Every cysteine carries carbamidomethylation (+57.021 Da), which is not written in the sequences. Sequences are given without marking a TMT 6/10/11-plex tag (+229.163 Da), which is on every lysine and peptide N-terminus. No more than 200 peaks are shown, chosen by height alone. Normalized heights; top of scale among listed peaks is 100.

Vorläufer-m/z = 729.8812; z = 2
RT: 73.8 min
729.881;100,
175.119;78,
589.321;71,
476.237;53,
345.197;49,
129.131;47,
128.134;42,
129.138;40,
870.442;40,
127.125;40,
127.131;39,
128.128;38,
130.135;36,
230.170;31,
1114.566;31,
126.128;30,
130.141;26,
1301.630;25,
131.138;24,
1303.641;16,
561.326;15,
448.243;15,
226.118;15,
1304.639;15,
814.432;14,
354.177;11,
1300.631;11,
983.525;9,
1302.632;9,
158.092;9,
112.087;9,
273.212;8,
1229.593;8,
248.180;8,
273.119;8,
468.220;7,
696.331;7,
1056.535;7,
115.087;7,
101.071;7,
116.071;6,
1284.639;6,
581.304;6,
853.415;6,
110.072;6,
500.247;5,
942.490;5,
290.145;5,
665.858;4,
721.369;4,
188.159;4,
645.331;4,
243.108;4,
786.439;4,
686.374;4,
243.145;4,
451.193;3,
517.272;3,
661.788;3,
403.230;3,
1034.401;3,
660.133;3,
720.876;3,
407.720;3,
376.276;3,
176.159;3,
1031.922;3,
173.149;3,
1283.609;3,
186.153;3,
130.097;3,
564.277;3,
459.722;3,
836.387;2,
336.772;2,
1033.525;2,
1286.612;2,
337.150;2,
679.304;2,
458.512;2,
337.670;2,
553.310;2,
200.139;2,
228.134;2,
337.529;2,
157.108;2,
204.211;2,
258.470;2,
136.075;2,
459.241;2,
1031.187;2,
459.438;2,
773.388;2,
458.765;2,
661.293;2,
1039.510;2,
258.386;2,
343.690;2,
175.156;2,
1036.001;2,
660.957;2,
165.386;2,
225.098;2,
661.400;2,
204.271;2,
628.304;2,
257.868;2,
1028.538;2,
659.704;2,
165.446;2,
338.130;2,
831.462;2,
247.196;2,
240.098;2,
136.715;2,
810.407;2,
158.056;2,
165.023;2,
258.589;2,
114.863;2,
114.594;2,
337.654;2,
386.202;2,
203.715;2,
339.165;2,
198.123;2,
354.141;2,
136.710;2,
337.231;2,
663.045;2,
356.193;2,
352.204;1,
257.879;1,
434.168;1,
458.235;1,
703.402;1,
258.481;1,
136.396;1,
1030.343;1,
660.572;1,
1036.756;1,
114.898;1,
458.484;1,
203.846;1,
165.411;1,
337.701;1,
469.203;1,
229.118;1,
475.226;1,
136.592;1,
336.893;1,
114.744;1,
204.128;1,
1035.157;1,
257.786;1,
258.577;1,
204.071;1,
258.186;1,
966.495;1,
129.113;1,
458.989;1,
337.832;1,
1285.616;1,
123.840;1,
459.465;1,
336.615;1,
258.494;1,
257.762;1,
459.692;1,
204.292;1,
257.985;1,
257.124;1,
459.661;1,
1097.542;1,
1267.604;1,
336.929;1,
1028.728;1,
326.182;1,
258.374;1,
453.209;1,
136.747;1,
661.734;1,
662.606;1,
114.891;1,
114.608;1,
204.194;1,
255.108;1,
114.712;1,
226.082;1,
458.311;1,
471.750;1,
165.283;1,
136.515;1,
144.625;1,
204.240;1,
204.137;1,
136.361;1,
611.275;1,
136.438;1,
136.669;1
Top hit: DMLPQQNIDR (99%)
Elemental formula: C58[13C]4H104N17[15N]O20S
Calculated monoisotopic mass: 1457.7500 Da
Share of listed intensity explained: 75%
Bond coverage: 9 of 9
Organism: Mus musculus
Observed mass: 1457.748 Da
Order not fixed by the main ion series: none
Ion assignments:
| m/z | ion |
|---|---|
| 101.071 | Q immonium |
| 112.087 | R-NH3 immonium |
| 126.128 | tag reporter |
| 127.125 | tag reporter |
| 127.131 | tag reporter |
| 128.128 | tag reporter |
| 128.134 | tag reporter |
| 129.113 | R immonium |
| 129.131 | tag reporter |
| 129.138 | tag reporter |
| 130.135 | tag reporter |
| 130.141 | tag reporter |
| 131.138 | tag reporter |
| 157.108 | y1-H2O |
| 158.092 | y1-NH3 |
| 175.119 | y1 |
| 198.123 | PQ-CO internal |
| 200.139 | NI-CO internal |
| 226.118 | PQ internal |
| 228.134 | NI internal |
| 229.118 | ID internal |
| 230.170 | intact tag |
| 243.108 | QN internal |
| 257.124 | QQ internal |
| 273.119 | y2-NH3 |
| 290.145 | y2 |
| 345.197 | b1 |
| 354.177 | PQQ internal |
| 356.193 | QNI internal |
| 386.202 | y3-NH3 |
| 403.230 | y3 |
| 448.243 | a2 |
| 468.220 | PQQN internal |
| 476.237 | b2 |
| 500.247 | y4-NH3 |
| 517.272 | y4 |
| 561.326 | a3 |
| 581.304 | PQQNI internal |
| 589.321 | b3 |
| 628.304 | y5-NH3 |
| 645.331 | y5 |
| 686.374 | b4 |
| 696.331 | PQQNID internal |
| 720.876 | prec-H2O^2+ |
| 721.369 | prec-NH3^2+ |
| 729.881 | prec^2+ |
| 773.388 | y6 |
| 786.439 | a5 |
| 814.432 | b5 |
| 853.415 | y7-NH3 |
| 870.442 | y7 |
| 942.490 | b6 |
| 966.495 | y8-NH3 |
| 983.525 | y8 |
| 1028.538 | a7 |
| 1039.510 | b7-NH3 |
| 1056.535 | b7 |
| 1097.542 | y9-NH3 |
| 1114.566 | y9 |
| 1284.639 | b9 |

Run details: Sampled organism(s): Mus musculus. Recorded for this sample: material: primary lung fibroblasts; tmt channels: control, hypoosmotic, hyperosmotic, low temperature, high temperature (duplicates) mixed in one run. The proteins underwent trypsin digestion. Spectra were acquired by HCD fragmentation; the instrument was Q Exactive.